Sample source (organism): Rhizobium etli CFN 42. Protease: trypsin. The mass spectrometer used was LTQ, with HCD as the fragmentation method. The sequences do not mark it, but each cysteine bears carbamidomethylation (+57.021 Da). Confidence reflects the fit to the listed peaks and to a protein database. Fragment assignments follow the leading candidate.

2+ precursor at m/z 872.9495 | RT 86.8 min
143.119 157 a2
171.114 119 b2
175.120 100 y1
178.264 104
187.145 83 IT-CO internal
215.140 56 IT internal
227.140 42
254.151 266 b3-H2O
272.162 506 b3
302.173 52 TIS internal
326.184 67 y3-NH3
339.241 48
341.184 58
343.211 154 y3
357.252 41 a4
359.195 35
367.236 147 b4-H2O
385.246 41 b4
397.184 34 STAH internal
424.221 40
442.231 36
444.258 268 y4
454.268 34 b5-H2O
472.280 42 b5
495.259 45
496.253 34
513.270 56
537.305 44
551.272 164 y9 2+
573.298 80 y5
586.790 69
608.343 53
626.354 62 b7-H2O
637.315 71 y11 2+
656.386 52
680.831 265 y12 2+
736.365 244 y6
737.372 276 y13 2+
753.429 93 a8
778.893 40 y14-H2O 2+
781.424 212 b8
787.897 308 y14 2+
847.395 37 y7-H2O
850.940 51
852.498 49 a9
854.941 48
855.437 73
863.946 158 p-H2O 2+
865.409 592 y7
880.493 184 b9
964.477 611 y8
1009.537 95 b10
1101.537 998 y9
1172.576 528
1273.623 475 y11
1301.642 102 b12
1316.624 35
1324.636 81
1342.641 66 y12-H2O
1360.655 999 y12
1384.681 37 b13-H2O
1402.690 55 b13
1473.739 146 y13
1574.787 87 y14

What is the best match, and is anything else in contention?
GITISTAHVEYETPAR, probability 99%

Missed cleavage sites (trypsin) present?
No site was missed.

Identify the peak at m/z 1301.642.
m/z 1301.642 is due to b12, that is, the first 12 residues (GITISTAHVEYE), charge 1+.

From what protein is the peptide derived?
Elongation factor Tu 2 (tuf2, Q2K9L8), residues 55 to 70 (not unique: other genes encoding it, 1).

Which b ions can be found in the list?
b2, b3, b4, b5, b8, b9, b10, b12 and b13.